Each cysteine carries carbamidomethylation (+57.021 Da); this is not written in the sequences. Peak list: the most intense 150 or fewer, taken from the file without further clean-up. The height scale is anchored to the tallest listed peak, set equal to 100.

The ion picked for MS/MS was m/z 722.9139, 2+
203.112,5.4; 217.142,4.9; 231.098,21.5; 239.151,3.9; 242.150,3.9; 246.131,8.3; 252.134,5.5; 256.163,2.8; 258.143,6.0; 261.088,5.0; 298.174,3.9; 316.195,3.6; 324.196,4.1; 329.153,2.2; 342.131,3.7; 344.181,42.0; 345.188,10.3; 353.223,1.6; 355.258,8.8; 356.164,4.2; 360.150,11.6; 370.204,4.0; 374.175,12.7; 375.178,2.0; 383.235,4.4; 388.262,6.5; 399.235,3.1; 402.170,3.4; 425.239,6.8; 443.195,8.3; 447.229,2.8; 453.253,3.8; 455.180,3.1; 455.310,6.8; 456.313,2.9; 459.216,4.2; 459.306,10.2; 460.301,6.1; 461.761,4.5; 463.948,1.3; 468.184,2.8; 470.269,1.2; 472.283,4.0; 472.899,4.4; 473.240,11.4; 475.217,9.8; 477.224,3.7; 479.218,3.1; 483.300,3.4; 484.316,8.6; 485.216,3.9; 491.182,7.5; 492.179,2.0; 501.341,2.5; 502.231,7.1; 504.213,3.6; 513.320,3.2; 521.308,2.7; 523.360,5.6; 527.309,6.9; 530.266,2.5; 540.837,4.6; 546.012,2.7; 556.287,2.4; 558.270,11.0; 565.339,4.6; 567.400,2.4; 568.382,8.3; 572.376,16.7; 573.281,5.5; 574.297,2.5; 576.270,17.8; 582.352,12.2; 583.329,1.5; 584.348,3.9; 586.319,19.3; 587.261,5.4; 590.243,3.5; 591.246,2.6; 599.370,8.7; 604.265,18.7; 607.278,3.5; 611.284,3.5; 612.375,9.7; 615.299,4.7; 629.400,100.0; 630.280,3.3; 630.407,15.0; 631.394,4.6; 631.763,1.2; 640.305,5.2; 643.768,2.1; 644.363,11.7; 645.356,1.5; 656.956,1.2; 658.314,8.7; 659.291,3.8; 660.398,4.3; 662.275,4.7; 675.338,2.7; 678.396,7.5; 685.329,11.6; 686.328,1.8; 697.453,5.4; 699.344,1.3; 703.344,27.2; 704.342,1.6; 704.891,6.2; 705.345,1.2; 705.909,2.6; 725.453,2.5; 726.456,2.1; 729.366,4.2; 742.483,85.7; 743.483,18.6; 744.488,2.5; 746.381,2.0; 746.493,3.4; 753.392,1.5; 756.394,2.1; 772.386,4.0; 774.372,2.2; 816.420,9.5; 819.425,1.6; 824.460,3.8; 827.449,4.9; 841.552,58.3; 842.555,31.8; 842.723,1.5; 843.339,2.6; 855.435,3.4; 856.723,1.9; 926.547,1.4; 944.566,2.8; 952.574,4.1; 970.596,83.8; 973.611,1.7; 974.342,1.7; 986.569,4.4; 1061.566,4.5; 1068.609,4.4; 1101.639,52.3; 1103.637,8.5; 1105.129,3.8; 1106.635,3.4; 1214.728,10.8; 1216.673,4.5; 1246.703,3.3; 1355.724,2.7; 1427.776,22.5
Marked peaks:
388.262	y3+ +LQK
572.376	y5+ +LA
629.400	y6+ +G
742.483	y7+ +I
841.552	y8+ +V
970.596	y9+ +E
1101.639	y10+ +M
1214.728	y11+ +L
231.098	b2+ +TE
344.181	b3+ +L
475.217	b4+ +M
604.265	b5+ +E
703.344	b6+ +V
816.420	b7+ +I
258.143	y2-NH3+
612.375	y6-NH3+
725.453	y7-NH3+
952.574	y9-H2O+
685.329	b6-H2O+
855.435	b8-H2O+
447.229	a4+
576.270	a5+
675.338	a6+
242.150	int. LQ
356.164	int. ELM-H2O
374.175	int. ELM
345.188	b3+ iso1
375.178	int. ELM iso1
630.407	y6+ iso1
686.328	b6-H2O+ iso1
704.342	b6+ iso1
705.345	b6+ iso2
726.456	y7-NH3+ iso1
743.483	y7+ iso1
744.488	y7+ iso2
842.555	y8+ iso1
What it could be: {"TELMEVIGLALQK": "high"}
Formula: C64H113N15O20S
Mass error: +8.7 ppm
Share of listed intensity explained: 57%
Taxon: Flavobacterium johnsoniae
Precursor neutral mass: 1443.813 Da

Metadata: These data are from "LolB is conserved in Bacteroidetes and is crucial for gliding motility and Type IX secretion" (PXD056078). Species: Flavobacterium johnsoniae. The protease here was trypsin. Measurements were performed with timsTOF Pro as the instrument.